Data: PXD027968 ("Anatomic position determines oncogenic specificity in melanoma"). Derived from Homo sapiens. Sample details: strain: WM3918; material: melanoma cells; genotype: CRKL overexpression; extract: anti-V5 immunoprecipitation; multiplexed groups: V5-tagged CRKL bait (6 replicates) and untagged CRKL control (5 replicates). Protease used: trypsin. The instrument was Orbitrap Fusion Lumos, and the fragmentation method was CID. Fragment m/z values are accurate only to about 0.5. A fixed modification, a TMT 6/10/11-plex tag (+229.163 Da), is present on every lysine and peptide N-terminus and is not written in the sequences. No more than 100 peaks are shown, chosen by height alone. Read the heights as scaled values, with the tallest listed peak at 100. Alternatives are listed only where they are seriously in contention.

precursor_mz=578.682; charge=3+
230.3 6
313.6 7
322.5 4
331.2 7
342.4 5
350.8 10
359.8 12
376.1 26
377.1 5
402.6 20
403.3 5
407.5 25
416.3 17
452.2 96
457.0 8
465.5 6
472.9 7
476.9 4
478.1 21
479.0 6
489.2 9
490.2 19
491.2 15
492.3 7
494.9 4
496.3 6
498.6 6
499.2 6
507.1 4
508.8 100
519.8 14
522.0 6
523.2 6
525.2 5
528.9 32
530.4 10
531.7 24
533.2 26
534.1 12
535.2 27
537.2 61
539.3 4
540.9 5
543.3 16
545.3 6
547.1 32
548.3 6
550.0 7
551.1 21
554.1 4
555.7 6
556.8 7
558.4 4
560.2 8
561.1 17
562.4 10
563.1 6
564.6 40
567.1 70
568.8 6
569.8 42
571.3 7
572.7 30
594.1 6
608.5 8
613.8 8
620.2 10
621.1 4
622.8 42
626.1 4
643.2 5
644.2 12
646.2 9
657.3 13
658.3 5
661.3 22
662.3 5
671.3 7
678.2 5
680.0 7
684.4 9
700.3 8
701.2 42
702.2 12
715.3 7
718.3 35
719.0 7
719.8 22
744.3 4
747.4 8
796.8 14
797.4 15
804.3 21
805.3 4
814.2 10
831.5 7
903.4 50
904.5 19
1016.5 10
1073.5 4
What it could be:
#1 LSNIFVIGNGNK (confidence 0.50)
#2 ISNIFVIGNGNK (confidence 0.50)
Observed mass: 1733.024 Da
Fragment annotation (top candidate):
  376.1 y1
  377.1 y1 13C
  416.3 y6++
  452.2 b6++
  490.2 y2
  508.8 b7++
  537.2 b8++
  539.3 y8++
  547.1 y3
  548.3 y3 13C
  572.7 precursor-H2O+++
  622.8 b10++
  644.2 y4-NH3 or y10-NH3++
  657.3 b4
  658.3 b4 13C
  661.3 y4
  662.3 y4 13C
  700.3 y5-H2O
  701.2 y5-NH3
  702.2 y5-NH3 13C
  718.3 y5
  804.3 b5
  805.3 b5 13C
  831.5 y6
  903.4 b6
  904.5 b6 13C
  1016.5 b7
  1073.5 b8